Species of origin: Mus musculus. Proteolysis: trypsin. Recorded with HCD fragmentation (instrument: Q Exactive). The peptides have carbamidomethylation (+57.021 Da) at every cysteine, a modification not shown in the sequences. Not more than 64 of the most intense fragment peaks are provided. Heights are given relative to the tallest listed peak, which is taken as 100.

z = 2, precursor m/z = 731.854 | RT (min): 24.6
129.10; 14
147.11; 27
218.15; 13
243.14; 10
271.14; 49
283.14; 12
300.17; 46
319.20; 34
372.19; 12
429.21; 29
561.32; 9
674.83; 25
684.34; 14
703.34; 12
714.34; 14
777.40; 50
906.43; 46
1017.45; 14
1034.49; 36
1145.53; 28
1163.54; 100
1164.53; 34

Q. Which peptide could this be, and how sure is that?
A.
  GK[GG]EQESEELTAK, confident

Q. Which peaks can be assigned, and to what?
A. 129.10 = y(1)-H2O; 147.11 = y(1); 218.15 = y(2); 283.14 = b(2)-NH3; 300.17 = b(2); 319.20 = y(3); 372.19 = internal-K[GG]E; 429.21 = b(3); 561.32 = y(5); 703.34 = y(11)^2; 777.40 = y(7); 906.43 = y(8); 1034.49 = y(9); 1145.53 = y(10)-H2O; 1163.54 = y(10)

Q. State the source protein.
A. Kinetochore protein Spc25 (Spc25, Q3UA16), residues 93 to 104.